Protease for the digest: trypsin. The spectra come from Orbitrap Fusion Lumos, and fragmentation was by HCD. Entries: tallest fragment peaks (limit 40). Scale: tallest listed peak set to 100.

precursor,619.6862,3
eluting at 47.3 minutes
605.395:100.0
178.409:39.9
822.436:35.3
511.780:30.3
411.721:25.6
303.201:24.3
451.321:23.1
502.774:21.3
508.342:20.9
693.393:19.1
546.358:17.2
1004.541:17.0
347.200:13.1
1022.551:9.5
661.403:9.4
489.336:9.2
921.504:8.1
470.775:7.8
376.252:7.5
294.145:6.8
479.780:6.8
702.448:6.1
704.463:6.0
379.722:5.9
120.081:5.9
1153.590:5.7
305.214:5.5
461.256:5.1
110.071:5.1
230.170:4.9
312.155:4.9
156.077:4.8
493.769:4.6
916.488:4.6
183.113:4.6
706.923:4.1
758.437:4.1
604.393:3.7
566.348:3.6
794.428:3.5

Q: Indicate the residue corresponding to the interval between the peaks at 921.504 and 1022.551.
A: A residue mass of 101.048, that of threonine (T), matches the observed gap of 101.047.

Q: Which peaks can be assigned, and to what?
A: y3^2+ at 303.201; cleaved tag at 305.214; b1 at 376.252; y1 at 451.321; b2 at 489.336; y2 at 508.342; b3 at 546.358; y3 at 605.395; b4 at 693.393; y4 at 704.463; b5-64 at 758.437; b5 at 822.436; b6 at 921.504; b7-18 at 1004.541; b7 at 1022.551; b8 at 1153.590

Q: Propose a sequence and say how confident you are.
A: [+304.2071]-ALGM[+15.9949]EVTMVPGK[+304.2071] (high)

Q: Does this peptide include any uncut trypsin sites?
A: No, none.

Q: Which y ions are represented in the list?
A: y1, y2, y3 and y4.

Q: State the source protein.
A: Uroporphyrinogen decarboxylase (UROD, P06132), residues 93 to 104.